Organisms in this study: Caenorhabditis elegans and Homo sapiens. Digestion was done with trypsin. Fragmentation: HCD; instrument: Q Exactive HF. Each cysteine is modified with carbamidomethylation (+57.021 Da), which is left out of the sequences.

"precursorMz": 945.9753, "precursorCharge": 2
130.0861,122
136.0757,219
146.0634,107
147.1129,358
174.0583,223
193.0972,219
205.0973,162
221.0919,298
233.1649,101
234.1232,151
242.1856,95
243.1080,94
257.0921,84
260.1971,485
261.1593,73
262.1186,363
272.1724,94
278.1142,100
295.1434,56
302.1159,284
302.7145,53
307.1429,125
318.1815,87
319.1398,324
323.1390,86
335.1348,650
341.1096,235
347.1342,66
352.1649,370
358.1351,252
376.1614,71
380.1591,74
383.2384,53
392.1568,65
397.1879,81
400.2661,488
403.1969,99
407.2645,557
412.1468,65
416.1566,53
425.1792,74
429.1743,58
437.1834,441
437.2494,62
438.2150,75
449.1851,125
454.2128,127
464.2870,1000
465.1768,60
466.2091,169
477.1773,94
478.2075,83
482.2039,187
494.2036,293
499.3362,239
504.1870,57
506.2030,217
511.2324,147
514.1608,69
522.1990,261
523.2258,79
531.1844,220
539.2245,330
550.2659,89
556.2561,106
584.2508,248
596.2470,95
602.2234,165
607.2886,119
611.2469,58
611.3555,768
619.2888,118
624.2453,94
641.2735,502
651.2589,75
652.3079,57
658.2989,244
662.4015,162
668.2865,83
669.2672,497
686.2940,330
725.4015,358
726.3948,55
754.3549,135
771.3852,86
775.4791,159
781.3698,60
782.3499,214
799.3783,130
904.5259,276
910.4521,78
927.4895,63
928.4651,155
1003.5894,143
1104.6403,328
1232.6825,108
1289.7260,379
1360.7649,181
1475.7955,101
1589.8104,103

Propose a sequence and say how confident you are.
(ac)-MQNDAGQTVELYVPRK (very strong, 99%)

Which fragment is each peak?
130.0861 = y1-NH3, 136.0757 = imm. Y, 146.0634 = a1, 147.1129 = y1, 174.0583 = b1, 302.1159 = b2, 358.1351 = int(QND), 383.2384 = y3-NH3, 400.2661 = y3, 416.1566 = b3, 429.1743 = int(QNDA), 499.3362 = y4, 514.1608 = b4-NH3, 531.1844 = b4, 602.2234 = b5, 662.4015 = y5, 775.4791 = y6, 904.5259 = y7, 1003.5894 = y8, 1104.6403 = y9, 1232.6825 = y10, 1289.7260 = y11, 1360.7649 = y12, 1475.7955 = y13, 1589.8104 = y14

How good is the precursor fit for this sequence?
Theoretical m/z = 945.9726, thus error = +2.9 ppm.